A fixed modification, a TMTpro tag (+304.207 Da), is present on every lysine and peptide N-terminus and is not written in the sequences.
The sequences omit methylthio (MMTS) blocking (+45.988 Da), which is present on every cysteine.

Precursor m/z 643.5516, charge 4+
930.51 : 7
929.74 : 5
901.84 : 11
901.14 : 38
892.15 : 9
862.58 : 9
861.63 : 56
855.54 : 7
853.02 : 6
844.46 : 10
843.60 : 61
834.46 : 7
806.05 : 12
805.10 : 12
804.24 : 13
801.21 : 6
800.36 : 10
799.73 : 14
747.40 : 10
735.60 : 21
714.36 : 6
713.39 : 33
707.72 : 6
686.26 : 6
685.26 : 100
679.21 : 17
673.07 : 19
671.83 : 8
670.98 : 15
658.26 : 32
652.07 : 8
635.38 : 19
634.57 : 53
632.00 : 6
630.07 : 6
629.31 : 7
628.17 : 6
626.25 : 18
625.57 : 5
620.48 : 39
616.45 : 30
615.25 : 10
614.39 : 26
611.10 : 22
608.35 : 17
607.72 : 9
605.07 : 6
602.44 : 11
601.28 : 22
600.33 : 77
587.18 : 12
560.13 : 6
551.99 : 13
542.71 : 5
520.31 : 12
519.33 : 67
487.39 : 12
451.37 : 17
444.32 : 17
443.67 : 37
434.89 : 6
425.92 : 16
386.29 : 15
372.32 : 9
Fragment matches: y1 451.37, y2 600.33, y3 713.39, y4^2+ 425.92, y8^2+ 670.98, y9^2+ 735.60, y10^2+ 800.36, y11^2+ 843.60, y12^2+ 901.14, y14^3+ 685.26, b2 519.33, b4^2+ 386.29, b5^2+ 443.67, b6^2+ 487.39, b7^2+ 551.99, b8^2+ 616.45, b9^2+ 673.07, b10^2+ 747.40, b12^2+ 861.63, b13^3+ 620.48, b14^3+ 658.26, y11-H2O^2+ 834.46, b2 iso1 520.31, y2 iso1 601.28, y3 iso1 714.36
Rank 1: VDDHDSEEICLDHLCK (prob. 99%)
Modifications: only the fixed ones
Formula: C94[13C]14H173N23[15N]4O36S4
Explained intensity: 64%
Bond coverage: 12 of 15
Protein match: Zinc finger CCCH-type antiviral protein 1 (ZC3HAV1, Q7Z2W4)
Location: 504-519
Organism: Homo sapiens
Order not shown by the fragments: V1-D2, D3-H4, L11-D12

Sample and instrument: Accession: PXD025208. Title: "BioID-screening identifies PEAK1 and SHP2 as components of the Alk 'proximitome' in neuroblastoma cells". Sample: Homo sapiens. The peptides result from digestion with trypsin. Spectra from Orbitrap Fusion Lumos, fragmentation method CID. Fragment m/z values are accurate only to about 0.5.